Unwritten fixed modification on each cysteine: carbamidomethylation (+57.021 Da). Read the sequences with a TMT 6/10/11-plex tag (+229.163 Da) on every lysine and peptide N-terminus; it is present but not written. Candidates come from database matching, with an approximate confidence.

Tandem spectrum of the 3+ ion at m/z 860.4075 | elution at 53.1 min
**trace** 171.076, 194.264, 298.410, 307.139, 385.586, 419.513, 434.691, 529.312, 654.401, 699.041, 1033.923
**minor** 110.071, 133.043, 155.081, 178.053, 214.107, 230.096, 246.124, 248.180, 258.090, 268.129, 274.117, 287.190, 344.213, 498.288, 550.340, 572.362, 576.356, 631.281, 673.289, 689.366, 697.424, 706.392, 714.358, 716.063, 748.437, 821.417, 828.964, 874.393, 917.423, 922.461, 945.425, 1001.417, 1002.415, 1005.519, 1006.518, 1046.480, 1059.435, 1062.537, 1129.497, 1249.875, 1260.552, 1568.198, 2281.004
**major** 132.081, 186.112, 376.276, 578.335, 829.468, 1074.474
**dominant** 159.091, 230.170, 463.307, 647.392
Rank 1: GGPGSECAEWAWGPCTPSSK
Confidence: 99%
Mods: only the fixed ones; Elemental formula: C106[13C]8H169N27[15N]2O35S2; Theoretical neutral mass: 2578.1986 Da; Matched intensity: 58%; Backbone bonds with an ion: 15 of 19; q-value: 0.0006; Source protein: Midkine (MDK, P21741); Observed mass: 2578.201 Da; Residues whose order the peaks leave open: P3-G4, S5-E6, A11-W12, P14-C15
Annotation:
  133.043 C(cam) immonium
  155.081 internal GP
  159.091 W immonium
  230.096 internal PC-CO
  230.170 whole tag
  258.090 internal PC
  287.190 b1
  344.213 b2
  376.276 y1
  463.307 y2
  498.288 b4
  550.340 y3
  647.392 y4
  714.358 b6
  748.437 y5
  874.393 b7
  945.425 b8
  1005.519 y7
  1006.518 y7 iso1
  1046.480 a9
  1062.537 y8
  1074.474 b9
  1260.552 b10

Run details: Digest: trypsin.